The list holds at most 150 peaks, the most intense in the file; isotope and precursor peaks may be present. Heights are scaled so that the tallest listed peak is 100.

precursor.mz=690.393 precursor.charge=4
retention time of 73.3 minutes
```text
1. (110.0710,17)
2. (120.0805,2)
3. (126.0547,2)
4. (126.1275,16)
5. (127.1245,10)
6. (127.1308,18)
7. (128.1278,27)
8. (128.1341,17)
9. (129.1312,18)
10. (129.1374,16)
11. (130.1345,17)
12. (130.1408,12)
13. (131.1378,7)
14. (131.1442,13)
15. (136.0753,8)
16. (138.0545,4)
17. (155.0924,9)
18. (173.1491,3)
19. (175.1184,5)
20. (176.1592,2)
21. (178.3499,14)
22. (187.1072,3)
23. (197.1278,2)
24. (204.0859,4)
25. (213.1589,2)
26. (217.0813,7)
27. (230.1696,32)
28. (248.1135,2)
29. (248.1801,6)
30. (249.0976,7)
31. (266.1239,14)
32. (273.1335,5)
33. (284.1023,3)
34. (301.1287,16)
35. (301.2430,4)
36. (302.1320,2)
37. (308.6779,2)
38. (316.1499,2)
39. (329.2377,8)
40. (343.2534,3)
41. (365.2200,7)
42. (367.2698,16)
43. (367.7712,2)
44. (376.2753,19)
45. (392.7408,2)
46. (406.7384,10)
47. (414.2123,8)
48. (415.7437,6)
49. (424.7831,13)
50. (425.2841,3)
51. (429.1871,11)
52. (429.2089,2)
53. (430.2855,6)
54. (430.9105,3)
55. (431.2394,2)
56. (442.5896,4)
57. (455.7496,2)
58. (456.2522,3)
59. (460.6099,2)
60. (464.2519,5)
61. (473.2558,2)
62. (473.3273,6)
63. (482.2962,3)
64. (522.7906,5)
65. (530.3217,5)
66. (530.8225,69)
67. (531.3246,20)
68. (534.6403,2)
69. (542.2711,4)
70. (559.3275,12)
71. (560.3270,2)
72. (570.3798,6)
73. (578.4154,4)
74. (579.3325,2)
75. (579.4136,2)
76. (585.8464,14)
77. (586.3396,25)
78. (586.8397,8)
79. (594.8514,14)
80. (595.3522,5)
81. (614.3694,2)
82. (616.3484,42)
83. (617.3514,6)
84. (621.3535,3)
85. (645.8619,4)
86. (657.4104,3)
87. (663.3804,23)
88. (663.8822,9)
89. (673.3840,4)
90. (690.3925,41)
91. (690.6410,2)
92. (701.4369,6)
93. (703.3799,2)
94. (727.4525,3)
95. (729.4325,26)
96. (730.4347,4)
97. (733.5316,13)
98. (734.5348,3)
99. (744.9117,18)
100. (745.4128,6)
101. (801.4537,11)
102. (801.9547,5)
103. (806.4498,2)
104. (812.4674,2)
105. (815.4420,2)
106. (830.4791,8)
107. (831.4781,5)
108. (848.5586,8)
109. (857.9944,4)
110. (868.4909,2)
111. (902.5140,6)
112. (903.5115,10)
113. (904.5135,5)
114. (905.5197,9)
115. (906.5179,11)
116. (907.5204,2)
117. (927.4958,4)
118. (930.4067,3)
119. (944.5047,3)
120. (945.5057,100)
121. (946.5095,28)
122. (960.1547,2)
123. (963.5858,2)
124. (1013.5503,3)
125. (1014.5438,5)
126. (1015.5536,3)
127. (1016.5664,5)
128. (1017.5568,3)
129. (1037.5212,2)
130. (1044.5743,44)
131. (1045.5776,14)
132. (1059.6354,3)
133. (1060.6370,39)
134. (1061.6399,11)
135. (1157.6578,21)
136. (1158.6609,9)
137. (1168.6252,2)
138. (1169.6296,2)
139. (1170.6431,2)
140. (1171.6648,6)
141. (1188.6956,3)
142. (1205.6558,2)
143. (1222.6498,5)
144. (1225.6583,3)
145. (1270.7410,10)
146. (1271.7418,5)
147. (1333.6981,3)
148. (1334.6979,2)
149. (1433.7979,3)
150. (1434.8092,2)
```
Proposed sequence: (+229.16)-VTEGLTDVILYHQPDDK(+229.16)K(+229.16)
Match confidence: very strong
Lower-ranked matches: none in contention
Modified residues: a TMT 6/10/11-plex tag on the N-terminus, a TMT 6/10/11-plex tag on K17 and a TMT 6/10/11-plex tag on K18; Formula: C116[13C]12H207N26[15N]3O37; Monoisotopic mass: 2757.5521 Da; Explained intensity: 80%; Bond coverage: 17 of 17; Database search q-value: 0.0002; Order not fixed by the main ion series: none
Assigned peaks:
110.0710  immonium H
126.1275  reporter ion
127.1245  reporter ion
127.1308  reporter ion
128.1278  reporter ion
128.1341  reporter ion
129.1312  reporter ion
129.1374  reporter ion
130.1345  reporter ion
130.1408  reporter ion
131.1378  reporter ion
131.1442  reporter ion
136.0753  immonium Y
213.1589  internal-VI
217.0813  internal-TD
230.1696  whole tag
266.1239  internal-HQ
273.1335  internal-YH-CO
301.1287  internal-YH
301.2430  a1
302.1320  internal-YH M+1
316.1499  internal-TDV
329.2377  b1
367.2698  y2²⁺
367.7712  y2²⁺ M+1
376.2753  y1
414.2123  internal-LYH
424.7831  y3²⁺
425.2841  y3²⁺ M+1
429.1871  internal-YHQ
430.2855  b2
442.5896  y7³⁺
482.2962  y4²⁺
530.8225  y5²⁺
531.3246  y5²⁺ M+1
534.6403  y9³⁺
542.2711  internal-LYHQ
559.3275  b3
560.3270  b3 M+1
585.8464  y6-H2O²⁺
586.3396  y6-NH3²⁺
586.8397  y6-NH3²⁺ M+1
594.8514  y6²⁺
595.3522  y6²⁺ M+1
616.3484  b4
617.3514  b4 M+1
663.3804  y7²⁺
663.8822  y7²⁺ M+1
690.3925  prec⁴⁺
690.6410  prec⁴⁺ M+1
701.4369  a5
729.4325  b5
730.4347  b5 M+1
733.5316  y2
734.5348  y2 M+1
744.9117  y8²⁺
745.4128  y8²⁺ M+1
801.4537  y9²⁺
801.9547  y9²⁺ M+1
812.4674  b6-H2O
830.4791  b6
831.4781  b6 M+1
848.5586  y3
857.9944  y10²⁺
927.4958  b7-H2O
945.5057  b7
946.5095  b7 M+1
963.5858  y4
1044.5743  b8
1045.5776  b8 M+1
1060.6370  y5
1061.6399  y5 M+1
1157.6578  b9
1158.6609  b9 M+1
1171.6648  y6-NH3
1188.6956  y6
1270.7410  b10
1271.7418  b10 M+1
1433.7979  b11
1434.8092  b11 M+1

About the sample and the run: The study's record names Homo sapiens and Mus musculus. Experimental condition: material: patient-derived xenograft tumor; clinical group: ER-positive breast cancer; fraction: 04. Proteins were digested with trypsin. The spectra come from LTQ Orbitrap, and fragmentation was by HCD.